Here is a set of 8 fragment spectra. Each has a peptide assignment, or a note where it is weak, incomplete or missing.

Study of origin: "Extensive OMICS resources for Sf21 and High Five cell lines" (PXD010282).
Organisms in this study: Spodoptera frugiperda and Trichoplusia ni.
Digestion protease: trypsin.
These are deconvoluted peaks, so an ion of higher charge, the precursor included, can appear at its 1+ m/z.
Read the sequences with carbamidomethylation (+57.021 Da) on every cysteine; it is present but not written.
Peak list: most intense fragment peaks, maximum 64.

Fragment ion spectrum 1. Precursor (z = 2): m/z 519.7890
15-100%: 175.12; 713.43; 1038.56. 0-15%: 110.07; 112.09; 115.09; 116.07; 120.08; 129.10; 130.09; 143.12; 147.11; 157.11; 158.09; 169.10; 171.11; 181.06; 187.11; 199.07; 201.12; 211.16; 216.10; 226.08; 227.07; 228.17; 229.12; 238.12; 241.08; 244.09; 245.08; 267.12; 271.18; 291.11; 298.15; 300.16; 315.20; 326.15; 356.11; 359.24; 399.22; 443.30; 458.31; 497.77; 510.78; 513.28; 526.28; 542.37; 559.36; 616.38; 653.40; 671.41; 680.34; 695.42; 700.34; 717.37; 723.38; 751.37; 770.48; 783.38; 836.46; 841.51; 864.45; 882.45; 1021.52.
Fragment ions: none made
Rank 1: no peptide assigned

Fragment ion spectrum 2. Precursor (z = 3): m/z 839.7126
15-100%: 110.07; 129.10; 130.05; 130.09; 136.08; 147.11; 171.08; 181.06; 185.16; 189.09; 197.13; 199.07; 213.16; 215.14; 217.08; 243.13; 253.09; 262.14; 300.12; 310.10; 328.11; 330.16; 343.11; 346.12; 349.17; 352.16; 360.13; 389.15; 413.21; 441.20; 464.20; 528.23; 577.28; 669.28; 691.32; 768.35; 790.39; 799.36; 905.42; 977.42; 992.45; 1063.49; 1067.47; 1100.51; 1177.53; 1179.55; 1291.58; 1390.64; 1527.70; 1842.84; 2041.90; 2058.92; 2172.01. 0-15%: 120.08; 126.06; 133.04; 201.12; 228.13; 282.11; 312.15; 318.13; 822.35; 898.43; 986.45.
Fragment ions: none made
Rank 1: no reliable match

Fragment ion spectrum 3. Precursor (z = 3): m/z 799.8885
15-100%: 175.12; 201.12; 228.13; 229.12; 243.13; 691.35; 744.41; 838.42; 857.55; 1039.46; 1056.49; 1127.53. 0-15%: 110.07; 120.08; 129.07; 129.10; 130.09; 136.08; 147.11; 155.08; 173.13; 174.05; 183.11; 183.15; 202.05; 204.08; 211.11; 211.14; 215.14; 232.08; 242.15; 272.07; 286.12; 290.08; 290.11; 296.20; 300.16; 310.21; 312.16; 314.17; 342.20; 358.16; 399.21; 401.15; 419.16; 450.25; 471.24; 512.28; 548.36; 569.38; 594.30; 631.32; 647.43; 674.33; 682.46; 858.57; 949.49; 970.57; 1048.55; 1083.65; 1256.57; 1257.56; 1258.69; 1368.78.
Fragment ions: none made
Rank 1: none found

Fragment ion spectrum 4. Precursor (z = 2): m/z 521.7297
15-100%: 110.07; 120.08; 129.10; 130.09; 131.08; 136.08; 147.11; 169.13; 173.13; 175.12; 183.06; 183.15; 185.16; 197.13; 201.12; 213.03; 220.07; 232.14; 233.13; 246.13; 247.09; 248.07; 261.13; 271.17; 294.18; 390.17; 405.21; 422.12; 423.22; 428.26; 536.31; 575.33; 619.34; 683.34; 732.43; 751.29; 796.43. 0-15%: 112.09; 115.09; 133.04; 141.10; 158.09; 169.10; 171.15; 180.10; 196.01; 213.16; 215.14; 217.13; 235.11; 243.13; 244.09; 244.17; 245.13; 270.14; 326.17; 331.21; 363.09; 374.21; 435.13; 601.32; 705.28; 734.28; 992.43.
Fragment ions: none made
Rank 1: not identified

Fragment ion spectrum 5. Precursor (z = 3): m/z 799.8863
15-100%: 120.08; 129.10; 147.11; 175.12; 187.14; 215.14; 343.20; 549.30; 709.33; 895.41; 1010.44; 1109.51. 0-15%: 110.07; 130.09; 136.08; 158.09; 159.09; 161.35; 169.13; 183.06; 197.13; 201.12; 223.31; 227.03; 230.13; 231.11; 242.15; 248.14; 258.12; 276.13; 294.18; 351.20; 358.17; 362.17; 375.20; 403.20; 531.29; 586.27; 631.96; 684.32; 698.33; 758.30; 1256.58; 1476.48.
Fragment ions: none made
Rank 1: none found

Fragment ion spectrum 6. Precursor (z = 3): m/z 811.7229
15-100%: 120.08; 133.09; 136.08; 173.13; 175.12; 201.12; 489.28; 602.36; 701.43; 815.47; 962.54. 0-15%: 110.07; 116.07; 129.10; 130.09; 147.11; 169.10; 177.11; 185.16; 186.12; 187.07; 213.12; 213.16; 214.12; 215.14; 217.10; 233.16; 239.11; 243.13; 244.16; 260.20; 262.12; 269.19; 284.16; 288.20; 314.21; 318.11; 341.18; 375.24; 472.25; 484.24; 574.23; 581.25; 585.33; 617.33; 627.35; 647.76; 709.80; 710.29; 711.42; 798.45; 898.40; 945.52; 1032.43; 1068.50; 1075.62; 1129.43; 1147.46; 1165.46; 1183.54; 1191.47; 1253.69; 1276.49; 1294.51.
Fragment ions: none made
Rank 1: no peptide assigned

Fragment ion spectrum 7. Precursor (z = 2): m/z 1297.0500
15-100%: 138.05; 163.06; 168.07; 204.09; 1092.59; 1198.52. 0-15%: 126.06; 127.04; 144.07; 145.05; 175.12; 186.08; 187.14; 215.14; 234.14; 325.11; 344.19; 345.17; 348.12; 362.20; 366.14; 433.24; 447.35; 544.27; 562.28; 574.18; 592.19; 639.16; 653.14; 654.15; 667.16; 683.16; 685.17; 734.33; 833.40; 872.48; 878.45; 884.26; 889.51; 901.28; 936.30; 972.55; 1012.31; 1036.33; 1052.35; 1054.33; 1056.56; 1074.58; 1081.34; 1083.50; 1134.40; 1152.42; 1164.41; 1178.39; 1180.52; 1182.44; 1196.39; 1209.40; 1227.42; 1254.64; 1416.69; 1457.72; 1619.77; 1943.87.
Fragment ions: none made
Rank 1: no peptide assigned

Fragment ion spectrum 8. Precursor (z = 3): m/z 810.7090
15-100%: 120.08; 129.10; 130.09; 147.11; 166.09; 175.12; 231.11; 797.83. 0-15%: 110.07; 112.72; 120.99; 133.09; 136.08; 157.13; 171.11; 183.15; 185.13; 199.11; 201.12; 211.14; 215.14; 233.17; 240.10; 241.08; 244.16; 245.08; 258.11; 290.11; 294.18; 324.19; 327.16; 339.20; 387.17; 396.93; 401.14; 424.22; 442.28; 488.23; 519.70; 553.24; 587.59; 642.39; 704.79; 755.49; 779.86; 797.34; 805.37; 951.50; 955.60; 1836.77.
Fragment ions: none made
Rank 1: no confident match